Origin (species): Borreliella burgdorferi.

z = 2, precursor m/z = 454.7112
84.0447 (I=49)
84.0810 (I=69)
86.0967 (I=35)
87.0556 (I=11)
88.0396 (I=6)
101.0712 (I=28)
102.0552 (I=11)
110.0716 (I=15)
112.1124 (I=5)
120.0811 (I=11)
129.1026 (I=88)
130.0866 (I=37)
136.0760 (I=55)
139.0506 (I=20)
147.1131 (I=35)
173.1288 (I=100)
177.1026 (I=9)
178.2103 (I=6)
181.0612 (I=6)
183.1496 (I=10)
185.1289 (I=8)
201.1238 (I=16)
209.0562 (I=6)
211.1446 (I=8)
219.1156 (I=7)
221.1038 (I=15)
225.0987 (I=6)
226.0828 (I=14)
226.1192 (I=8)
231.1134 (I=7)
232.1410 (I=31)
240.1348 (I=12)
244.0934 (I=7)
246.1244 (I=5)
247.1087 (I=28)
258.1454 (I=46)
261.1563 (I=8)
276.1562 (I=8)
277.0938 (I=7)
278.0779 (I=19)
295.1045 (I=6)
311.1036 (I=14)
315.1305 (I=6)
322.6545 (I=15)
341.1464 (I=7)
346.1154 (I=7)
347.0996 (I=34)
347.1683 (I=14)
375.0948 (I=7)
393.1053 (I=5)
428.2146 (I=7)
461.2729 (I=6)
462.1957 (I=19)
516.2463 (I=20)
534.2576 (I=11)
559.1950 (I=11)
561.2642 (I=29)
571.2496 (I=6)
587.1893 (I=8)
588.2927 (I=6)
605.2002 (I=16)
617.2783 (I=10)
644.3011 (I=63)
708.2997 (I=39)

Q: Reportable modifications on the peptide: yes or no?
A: Yep: oxidation on M3.

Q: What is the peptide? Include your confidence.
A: TVM(ox)VDDGR, probability 0.99

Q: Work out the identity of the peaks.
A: 88.0396 immonium D, 173.1288 a_2, 201.1238 b_2, 232.1410 y_2, 347.1683 y_3, 462.1957 y_4, 561.2642 y_5, 644.3011 y_6-CH4SO, 708.2997 y_6

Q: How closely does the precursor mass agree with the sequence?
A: By calculation the m/z is 454.7107, which means an error of +1.0 ppm.